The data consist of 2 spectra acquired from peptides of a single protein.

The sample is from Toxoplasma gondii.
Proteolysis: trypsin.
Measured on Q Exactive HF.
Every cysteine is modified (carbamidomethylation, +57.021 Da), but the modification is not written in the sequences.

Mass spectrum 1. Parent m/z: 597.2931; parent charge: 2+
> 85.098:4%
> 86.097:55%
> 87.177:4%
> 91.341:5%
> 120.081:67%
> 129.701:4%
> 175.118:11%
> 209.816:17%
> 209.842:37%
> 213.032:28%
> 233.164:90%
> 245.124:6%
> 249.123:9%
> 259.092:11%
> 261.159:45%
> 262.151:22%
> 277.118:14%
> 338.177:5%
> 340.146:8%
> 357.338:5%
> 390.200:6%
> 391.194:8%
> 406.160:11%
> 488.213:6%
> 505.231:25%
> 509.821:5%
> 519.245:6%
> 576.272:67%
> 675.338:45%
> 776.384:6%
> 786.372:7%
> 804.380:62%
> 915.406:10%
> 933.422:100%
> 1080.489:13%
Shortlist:
1. LFEEVANESR	0.99
Matched peaks: 86.097 = imm(L/I), 120.081 = imm(F), 175.118 = y1, 233.164 = a2, 245.124 = y2-NH3, 249.123 = int FE-CO, 259.092 = int EE, 261.159 = b2, 262.151 = y2, 277.118 = int FE, 338.177 = y6++, 390.200 = b3, 391.194 = y3, 406.160 = int FEE, 488.213 = y4-NH3, 505.231 = y4, 519.245 = b4, 576.272 = y5, 675.338 = y6, 786.372 = b7-NH3, 804.380 = y7, 915.406 = b8-NH3, 933.422 = y8, 1080.489 = y9

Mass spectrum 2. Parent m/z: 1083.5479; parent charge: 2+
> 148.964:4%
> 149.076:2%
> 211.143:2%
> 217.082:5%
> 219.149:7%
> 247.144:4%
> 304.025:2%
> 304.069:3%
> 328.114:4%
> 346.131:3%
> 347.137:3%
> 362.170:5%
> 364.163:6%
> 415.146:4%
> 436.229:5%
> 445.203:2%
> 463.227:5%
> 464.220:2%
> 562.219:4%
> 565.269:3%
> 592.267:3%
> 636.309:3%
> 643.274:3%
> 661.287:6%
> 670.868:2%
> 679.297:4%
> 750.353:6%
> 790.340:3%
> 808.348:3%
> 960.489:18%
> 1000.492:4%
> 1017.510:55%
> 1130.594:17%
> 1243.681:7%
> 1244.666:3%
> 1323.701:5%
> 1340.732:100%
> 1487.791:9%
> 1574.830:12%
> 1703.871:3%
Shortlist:
1. FVDTESFPLLGPINAENFR	0.99
Matched peaks: 211.143 = int PL, 217.082 = int DT, 219.149 = a2, 247.144 = b2, 362.170 = b3, 436.229 = y3, 445.203 = b4-H2O, 565.269 = y4, 592.267 = b5, 636.309 = y5, 661.287 = b6-H2O, 670.868 = y12++, 679.297 = b6, 750.353 = y6, 808.348 = b7-H2O, 960.489 = y8, 1000.492 = y9-NH3, 1017.510 = y9, 1130.594 = y10, 1243.681 = y11, 1323.701 = y12-NH3, 1340.732 = y12, 1487.791 = y13, 1574.830 = y14, 1703.871 = y15

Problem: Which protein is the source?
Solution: Protein disulfide-isomerase (pdi, Q9BLM8).

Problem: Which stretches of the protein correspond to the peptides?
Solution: LFEEVANESR (170-179), FVDTESFPLLGPINAENFR (218-236).

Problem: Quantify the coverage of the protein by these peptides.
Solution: Of 471 residues, they cover 29 (6%).